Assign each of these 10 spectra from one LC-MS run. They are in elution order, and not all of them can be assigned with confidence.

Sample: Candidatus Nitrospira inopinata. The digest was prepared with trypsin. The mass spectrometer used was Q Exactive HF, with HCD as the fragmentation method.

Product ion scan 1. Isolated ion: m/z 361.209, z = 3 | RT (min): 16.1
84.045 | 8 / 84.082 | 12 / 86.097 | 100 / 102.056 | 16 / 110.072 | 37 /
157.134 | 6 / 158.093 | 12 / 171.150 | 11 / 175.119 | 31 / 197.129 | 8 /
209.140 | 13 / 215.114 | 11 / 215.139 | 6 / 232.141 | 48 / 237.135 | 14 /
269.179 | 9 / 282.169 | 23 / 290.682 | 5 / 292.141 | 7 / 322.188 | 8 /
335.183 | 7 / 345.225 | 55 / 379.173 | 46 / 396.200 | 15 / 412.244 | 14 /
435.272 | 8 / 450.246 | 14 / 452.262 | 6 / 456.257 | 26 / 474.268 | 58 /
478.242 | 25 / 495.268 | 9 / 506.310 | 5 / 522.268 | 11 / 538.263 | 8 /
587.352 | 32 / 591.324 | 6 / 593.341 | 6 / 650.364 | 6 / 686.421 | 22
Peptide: SK[Carbamyl]HVIEIGR
How sure: 65%
Runners-up: [Carbamyl]-SKHVIEIGR [25%]
The site of the modification is ambiguous.
Measured neutral mass: 1080.605 Da
Ions assigned, taking the likeliest candidate:
175.119  y1
232.141  y2
345.225  y3
474.268  y4
587.352  y5
686.421  y6
412.244  y7(2+)
396.200  b3
495.268  b4
158.093  y1-NH3
215.114  y2-NH3
456.257  y4-H2O
379.173  b3-NH3
478.242  b4-NH3
591.324  b5-NH3
209.140  internal-HV-CO
237.135  internal-HV
84.045  imm E-H2O
86.097  imm L/I
102.056  imm E
110.072  imm H

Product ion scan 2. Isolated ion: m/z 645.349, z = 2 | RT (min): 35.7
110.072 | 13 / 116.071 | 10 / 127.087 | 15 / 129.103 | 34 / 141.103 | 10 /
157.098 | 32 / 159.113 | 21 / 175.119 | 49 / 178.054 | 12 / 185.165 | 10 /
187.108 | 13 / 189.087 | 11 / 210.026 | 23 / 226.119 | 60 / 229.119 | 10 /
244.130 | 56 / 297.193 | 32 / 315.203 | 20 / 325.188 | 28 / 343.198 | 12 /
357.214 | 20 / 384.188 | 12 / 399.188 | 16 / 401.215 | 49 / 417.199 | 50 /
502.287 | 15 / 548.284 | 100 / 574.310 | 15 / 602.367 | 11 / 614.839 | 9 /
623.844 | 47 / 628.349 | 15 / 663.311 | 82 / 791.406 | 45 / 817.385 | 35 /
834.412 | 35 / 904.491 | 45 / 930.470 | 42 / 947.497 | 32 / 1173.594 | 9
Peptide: VGSVLK[Carbamyl]DFPER
How sure: 90%
Runners-up: none
Elemental formula: C57H92N16O18; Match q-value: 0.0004; Measured neutral mass: 1288.683 Da
Ions assigned:
175.119  y1
401.215  y3
548.284  y4
663.311  y5
834.412  y6
947.497  y7
157.098  b2
244.130  b3
343.198  b4
384.188  y3-NH3
817.385  y6-NH3
930.470  y7-NH3
1173.594  y10-NH3
226.119  b3-H2O
325.188  b4-H2O
129.103  a2
315.203  a4
159.113  internal-SV-CO
187.108  internal-SV
357.214  internal-GSVL

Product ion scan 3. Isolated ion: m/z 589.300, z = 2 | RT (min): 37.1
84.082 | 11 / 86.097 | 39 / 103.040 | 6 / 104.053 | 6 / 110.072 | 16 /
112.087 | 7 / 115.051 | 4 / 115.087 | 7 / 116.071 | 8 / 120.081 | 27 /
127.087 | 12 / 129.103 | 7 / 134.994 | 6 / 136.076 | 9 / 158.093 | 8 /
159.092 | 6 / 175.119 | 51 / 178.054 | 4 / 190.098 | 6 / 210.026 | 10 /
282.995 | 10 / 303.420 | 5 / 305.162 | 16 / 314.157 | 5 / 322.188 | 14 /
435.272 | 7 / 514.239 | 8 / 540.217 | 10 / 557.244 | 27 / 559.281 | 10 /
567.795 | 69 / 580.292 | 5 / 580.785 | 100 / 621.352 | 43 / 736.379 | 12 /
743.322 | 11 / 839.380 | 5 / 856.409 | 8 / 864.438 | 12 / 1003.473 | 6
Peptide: [Carbamyl]-NRQDWIFR
How sure: 80%
Runners-up: none
Measured neutral mass: 1176.585 Da
Ions assigned:
175.119  y1
322.188  y2
435.272  y3
621.352  y4
736.379  y5
864.438  y6
314.157  b2
557.244  b4
743.322  b5
856.409  b6
1003.473  b7
158.093  y1-NH3
305.162  y2-NH3
540.217  b4-NH3
839.380  b6-NH3
580.292  parent-H2O(2+)
580.785  parent-NH3(2+)
86.097  imm L/I
112.087  imm R-NH3
120.081  imm F
159.092  imm W

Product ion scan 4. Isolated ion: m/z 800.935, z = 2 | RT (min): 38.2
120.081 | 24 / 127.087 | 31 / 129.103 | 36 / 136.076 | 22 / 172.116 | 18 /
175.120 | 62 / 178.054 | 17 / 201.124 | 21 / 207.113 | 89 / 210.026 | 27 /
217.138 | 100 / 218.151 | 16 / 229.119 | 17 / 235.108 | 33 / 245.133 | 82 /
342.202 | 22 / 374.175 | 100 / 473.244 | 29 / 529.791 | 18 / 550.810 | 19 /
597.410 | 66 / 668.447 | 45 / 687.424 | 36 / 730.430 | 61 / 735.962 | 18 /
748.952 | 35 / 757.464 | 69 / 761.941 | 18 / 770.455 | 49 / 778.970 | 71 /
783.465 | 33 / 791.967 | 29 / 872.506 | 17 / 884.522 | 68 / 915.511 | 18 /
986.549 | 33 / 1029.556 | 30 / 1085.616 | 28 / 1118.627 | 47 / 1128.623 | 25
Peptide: MLEVVNGQPK[Carbamyl]MLAK
How sure: 90%
Runners-up: none
Elemental formula: C69H121N19O20S2; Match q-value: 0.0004; Measured neutral mass: 1599.855 Da
Ions assigned:
218.151  y2
730.430  y6
915.511  y8
1029.556  y9
1128.623  y10
245.133  b2
374.175  b3
473.244  b4
129.103  y1-H2O
201.124  y2-NH3
217.138  a2
342.202  internal-LEV

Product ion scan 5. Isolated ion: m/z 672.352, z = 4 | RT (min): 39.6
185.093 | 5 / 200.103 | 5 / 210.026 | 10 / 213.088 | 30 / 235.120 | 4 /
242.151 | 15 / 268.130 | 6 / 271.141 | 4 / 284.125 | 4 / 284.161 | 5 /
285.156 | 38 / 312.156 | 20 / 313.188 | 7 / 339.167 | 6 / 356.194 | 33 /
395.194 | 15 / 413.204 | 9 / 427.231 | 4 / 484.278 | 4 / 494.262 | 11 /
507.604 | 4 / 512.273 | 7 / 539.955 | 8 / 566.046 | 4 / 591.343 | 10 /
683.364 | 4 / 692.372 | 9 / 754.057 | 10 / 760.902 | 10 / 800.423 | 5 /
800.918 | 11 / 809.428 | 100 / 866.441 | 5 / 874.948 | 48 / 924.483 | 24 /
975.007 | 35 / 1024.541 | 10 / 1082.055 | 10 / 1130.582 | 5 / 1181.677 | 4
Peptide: [Carbamyl]-LQAAPDVTVMPHSDTEAVIHTVRR
How sure: 70%
Runners-up: none
Measured neutral mass: 2685.379 Da
Ions assigned:
1181.677  y10
591.343  y10(2+)
692.372  y12(2+)
760.902  y13(2+)
507.604  y13(3+)
809.428  y14(2+)
539.955  y14(3+)
874.948  y15(2+)
924.483  y16(2+)
975.007  y17(2+)
1024.541  y18(2+)
683.364  y18(3+)
1082.055  y19(2+)
1130.582  y20(2+)
754.057  y20(3+)
285.156  b2
356.194  b3
427.231  b4
800.423  y14-H2O(2+)
800.918  y14-NH3(2+)
866.441  y15-NH3(2+)
268.130  b2-NH3
339.167  b3-NH3
185.093  internal-PD-CO
200.103  internal-QA
213.088  internal-PD
235.120  internal-PH
271.141  internal-QAA
284.125  internal-APD
312.156  internal-PDV
413.204  internal-PDVT
512.273  internal-PDVTV

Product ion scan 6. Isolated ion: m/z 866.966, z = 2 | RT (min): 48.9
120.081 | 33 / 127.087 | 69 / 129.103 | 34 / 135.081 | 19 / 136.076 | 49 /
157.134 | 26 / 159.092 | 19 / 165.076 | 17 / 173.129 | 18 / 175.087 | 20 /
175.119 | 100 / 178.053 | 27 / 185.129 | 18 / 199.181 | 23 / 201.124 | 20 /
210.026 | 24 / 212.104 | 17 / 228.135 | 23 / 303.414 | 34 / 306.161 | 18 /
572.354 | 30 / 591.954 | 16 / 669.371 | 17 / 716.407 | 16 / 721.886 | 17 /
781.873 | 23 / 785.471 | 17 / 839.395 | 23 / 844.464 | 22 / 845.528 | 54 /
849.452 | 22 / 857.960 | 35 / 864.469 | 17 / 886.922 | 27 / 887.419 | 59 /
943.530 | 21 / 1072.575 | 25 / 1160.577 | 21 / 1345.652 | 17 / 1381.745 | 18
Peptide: FWGRIEELEGQIVR isolated at M+1
How sure: 80%
Runners-up: none
Measured neutral mass: 1731.917 Da (M+1 peak)
Ions assigned:
175.119  y1
572.354  y5
943.530  y8
1072.575  y9
1160.577  b9
1345.652  b11
1381.745  y12-NH3
306.161  a2
857.960  parent-NH3(2+)
120.081  imm F
159.092  imm W

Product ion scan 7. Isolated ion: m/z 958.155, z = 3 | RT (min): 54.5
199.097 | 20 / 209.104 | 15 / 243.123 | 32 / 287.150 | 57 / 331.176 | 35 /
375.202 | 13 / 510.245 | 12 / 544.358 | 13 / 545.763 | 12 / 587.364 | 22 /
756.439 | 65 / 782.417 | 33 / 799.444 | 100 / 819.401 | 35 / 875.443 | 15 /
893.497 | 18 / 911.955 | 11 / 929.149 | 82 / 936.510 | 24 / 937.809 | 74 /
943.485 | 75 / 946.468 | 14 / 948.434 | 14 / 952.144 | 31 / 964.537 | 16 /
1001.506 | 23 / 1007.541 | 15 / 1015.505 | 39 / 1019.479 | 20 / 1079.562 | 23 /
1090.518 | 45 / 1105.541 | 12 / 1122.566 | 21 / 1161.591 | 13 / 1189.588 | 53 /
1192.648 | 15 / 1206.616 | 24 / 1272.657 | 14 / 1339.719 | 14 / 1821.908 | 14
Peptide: WRQHKTLGEVFLCPCHLSIYDAAGK
How sure: 30%
Runners-up: HADFLEVREQLSAISRAQEHDHQR [15%]
More than one sequence is compatible with the scan.
Measured neutral mass: 2871.443 Da
Ions assigned, taking the likeliest candidate:
819.401  y15(2+)
1007.541  b8
1206.616  b20(2+)
952.144  parent-H2O(3+)

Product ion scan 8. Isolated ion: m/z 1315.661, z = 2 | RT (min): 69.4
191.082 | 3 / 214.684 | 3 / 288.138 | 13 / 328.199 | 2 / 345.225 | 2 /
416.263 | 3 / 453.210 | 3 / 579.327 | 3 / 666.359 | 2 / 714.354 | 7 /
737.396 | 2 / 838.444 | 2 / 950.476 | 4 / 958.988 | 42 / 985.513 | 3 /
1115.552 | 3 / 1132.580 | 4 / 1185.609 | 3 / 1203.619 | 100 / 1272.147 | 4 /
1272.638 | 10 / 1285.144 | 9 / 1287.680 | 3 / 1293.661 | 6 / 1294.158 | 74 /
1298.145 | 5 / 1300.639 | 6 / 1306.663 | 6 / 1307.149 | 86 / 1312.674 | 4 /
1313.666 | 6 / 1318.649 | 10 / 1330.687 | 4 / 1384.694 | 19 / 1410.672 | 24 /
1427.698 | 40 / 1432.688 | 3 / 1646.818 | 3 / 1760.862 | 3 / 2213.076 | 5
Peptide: unknown
Measured neutral mass: 2629.307 Da

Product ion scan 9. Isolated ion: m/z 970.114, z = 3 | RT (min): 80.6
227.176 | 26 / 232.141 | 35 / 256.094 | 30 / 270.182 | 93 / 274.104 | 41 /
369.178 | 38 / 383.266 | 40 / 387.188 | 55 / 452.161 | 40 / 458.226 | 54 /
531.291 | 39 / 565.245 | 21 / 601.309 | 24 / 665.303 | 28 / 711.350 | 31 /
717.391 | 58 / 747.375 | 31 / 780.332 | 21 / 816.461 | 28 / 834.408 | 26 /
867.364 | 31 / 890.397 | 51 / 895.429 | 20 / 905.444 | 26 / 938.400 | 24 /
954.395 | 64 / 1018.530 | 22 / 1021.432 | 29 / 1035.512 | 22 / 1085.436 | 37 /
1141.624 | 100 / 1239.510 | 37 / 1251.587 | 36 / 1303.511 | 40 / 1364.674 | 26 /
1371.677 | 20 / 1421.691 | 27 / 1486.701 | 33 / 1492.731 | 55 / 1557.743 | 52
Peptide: [Carbamyl]-ETIAAEDILHDLGAISMMSSDSQAM[Oxidation]GR
How sure: 90%
Runners-up: none
Elemental formula: C117H194N34O46S3; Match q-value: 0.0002; Measured neutral mass: 2907.320 Da
Ions assigned:
232.141  y2
665.303  y6
780.332  y7
867.364  y8
954.395  y9
1085.436  y10
1303.511  y12
274.104  b2
387.188  b3
458.226  b4
1251.587  b11
1364.674  b12
1421.691  b13
711.350  b13(2+)
1492.731  b14
601.309  y6-CH4SO
890.397  y9-CH4SO
1021.432  y10-CH4SO
1239.510  y12-CH4SO
256.094  b2-H2O
369.178  b3-H2O
227.176  internal-IL

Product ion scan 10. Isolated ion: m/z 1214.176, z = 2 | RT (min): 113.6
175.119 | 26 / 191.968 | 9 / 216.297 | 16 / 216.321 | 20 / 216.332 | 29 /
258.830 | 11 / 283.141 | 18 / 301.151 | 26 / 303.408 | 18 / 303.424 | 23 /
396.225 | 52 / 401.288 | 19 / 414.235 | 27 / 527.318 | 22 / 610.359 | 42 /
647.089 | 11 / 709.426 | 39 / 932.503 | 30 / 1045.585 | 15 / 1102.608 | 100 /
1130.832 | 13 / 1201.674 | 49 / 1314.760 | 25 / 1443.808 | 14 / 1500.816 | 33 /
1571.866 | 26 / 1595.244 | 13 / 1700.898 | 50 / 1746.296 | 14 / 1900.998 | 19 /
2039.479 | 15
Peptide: [Carbamyl]-IGSLLTVEAGELVGIVTESDLIR
How sure: 90%
Runners-up: none
Elemental formula: C106H183N27O37; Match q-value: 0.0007; Measured neutral mass: 2426.337 Da
Ions assigned:
175.119  y1
401.288  y3
932.503  y8
1045.585  y9
1102.608  y10
1201.674  y11
1314.760  y12
1443.808  y13
1500.816  y14
1571.866  y15
1700.898  y16
1900.998  y18
301.151  b3
414.235  b4
527.318  b5
283.141  b3-H2O
396.225  b4-H2O
610.359  b6-H2O
709.426  b7-H2O